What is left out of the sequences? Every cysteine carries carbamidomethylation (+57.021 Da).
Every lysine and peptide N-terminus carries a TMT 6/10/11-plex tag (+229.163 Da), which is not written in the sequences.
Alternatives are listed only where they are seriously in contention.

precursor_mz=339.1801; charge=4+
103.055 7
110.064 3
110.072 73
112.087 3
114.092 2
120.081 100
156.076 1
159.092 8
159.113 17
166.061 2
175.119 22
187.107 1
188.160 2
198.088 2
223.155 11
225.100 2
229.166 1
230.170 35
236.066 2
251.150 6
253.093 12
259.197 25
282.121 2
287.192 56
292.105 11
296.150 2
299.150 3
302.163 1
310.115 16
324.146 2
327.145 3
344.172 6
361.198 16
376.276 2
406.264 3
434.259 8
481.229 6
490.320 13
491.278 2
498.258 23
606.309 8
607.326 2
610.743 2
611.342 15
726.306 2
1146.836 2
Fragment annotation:
F immonium: 120.081
H immonium: 110.072
b1: 287.192
whole tag: 230.170
a1: 259.197
y3: 498.258
y1: 175.119
y2: 361.198
int GDH: 310.115
y4: 611.342
int DH: 253.093
int HI-28: 223.155
b2: 434.259
W immonium: 159.092
b4: 606.309
y2-17: 344.172
y3-17: 481.229
int HI: 251.150
R-17 immonium: 112.087
a2: 406.264
int HW: 324.146
b3: 491.278
int HW-28: 296.150
int DH-28: 225.100
Candidate peptides: {"GFGDHIHWR": "secure, 99%"}
Modified residues: only the fixed ones; Formula: C60[13C]4H89N18[15N]O14; Precursor error: -2.1 ppm; Explained intensity: 85%; Backbone bonds with an ion: 8 of 8; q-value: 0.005; Source protein: Thioredoxin domain-containing protein 12 (TXNDC12, O95881); Location: 33-41; Protein's organism: Homo sapiens; Residues whose order the peaks leave open: none

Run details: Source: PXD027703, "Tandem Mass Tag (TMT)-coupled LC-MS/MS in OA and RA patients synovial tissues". Derived from Homo sapiens. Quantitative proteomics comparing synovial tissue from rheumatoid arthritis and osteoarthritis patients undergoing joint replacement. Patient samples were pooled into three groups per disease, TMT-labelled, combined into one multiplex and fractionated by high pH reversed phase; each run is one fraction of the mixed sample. Recorded for this sample: run type: fraction series; material: synovial tissue; mixed groups: rheumatoid arthritis pools and osteoarthritis pools; extract: high pH reversed-phase peptide fraction. Proteins were digested with trypsin. Acquisition: HCD on Q Exactive.